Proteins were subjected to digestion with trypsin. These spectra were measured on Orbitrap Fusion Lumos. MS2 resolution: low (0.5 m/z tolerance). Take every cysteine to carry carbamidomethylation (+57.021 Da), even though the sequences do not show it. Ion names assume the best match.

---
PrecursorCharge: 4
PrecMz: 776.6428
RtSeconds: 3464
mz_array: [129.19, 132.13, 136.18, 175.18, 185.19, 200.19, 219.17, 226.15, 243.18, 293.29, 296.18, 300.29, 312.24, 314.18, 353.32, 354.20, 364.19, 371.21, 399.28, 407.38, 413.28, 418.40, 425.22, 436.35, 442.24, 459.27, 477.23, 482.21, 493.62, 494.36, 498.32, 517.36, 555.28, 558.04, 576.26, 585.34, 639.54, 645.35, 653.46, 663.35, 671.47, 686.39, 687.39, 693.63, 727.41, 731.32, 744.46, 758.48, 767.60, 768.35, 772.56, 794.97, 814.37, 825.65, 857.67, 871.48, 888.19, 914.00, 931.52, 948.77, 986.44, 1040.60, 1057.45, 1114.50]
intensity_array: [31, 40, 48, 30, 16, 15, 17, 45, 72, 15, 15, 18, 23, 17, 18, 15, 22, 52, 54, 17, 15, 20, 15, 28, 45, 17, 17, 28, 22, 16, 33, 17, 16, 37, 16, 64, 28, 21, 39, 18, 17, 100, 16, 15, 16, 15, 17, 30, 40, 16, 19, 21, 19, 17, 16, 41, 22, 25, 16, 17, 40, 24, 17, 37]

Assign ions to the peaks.
175.18 (y1 +R) | 312.24 (y2 +H) | 399.28 (y3 +S) | 200.19 (y3++) | 498.32 (y4 +V) | 585.34 (y5 +S) | 293.29 (y5++) | 686.39 (y6 +T) | 814.37 (y7 +Q) | 871.48 (y8 +G) | 436.35 (y8++) | 986.44 (y9 +D) | 1057.45 (y10 +A) | 1114.50 (y11 +G) | 558.04 (y11++) | 639.54 (y12++ +Y) | 794.97 (y15++ +PTL) | 888.19 (y24+++) | 243.18 (b2 +NQ) | 371.21 (b3 +Q) | 442.24 (b4 +A) | 555.28 (b5 +L) | 758.48 (b13++) | 857.67 (b15++ +PT) | 914.00 (b16++ +L) | 226.15 (b2-NH3) | 425.22 (b4-NH3) | 1040.60 (y19++ or y10-NH3) | 136.18 (imm Y) | 687.39 (y6 iso1)

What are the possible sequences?
NQQALEVLKPHQEPTLYGADGQTSVSHR (0.99)